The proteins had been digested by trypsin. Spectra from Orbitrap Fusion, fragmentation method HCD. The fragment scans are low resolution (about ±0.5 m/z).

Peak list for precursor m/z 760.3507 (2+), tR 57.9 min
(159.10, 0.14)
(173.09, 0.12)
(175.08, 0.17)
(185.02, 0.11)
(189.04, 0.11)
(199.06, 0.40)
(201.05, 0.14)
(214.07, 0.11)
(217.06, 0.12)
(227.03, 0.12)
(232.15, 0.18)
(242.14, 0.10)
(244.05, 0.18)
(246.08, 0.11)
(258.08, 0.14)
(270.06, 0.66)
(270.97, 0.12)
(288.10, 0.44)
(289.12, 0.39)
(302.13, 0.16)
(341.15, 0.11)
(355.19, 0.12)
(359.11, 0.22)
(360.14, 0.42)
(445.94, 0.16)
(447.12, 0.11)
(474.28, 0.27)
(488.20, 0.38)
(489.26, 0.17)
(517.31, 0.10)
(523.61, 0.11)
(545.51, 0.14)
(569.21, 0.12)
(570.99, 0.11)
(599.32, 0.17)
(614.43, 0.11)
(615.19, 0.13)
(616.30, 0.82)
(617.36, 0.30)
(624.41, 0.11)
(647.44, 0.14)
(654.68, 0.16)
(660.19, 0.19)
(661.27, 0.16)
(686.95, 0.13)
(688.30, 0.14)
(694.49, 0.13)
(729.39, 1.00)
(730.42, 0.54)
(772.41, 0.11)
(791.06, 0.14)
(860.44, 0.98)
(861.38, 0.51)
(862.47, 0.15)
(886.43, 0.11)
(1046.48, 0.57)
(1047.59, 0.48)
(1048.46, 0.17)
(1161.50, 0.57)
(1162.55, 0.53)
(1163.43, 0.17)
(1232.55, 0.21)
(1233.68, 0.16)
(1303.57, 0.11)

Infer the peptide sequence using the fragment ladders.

The neutral mass is 1518.687 Da for the 2+ precursor at m/z 760.3507.

y ladder, read from the C-terminal end, beginning with water plus a proton (19.018):
y1 175.08: +156.06 = R
y2 232.15: +57.07 = G
y? 360.14: +127.99 = a gap that may be K/Q, or A + G (this step gives no order)
y? 488.20: +128.06 = K/Q
y? 616.30: +128.10 = K/Q
y? 729.39: +113.09 = L/I
y? 860.44: +131.05 = M
y? 1046.48: +186.04 = W
y? 1161.50: +115.02 = D
y? 1232.55: +71.05 = A
y? 1303.57: +71.02 = A
From the last y ion to the whole peptide (MH+): 216.12 = a gap that may be D + T, or E + S (this step gives no order)

The b series is read from the N-terminus and starts from a proton (1.007):
b2 217.06: +216.05 = a gap that may be D + T, or E + S (this step gives no order)
b3 288.10: +71.04 = A
b4 359.11: +71.01 = A
b5 474.28: +115.17 = D
b6 660.19: +185.91 = W

Combined: <gap 216.05>AADWML(K/Q)(K/Q)<gap 127.99>GR. These steps give only the mass of each gap. Read L as L or I.

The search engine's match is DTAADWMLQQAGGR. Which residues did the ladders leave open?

- DT: calculated 216.075, observed 216.05
- AG: calculated 128.059, observed 127.99
The whole peptide comes to 1518.689 Da, against 1518.687 measured.

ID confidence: firm, 99%
What each peak is: immonium W 159.10; y1 175.08; a2 189.04; b2-H2O 199.06; y2-H2O 214.07; b2 217.06; y2 232.15; b3-H2O 270.06; b3 288.10; b4-H2O 341.15; b4 359.11; y4 360.14; b5 474.28; y5 488.20; y5 iso1 489.26; y6-NH3 599.32; y6 616.30; y6 iso1 617.36; b6 660.19; y7 729.39; y7 iso1 730.42; y8 860.44; y8 iso1 861.38; b8-H2O 886.43; y9 1046.48; y9 iso1 1047.59; y10 1161.50; y11 1232.55; y11 iso1 1233.68; y12 1303.57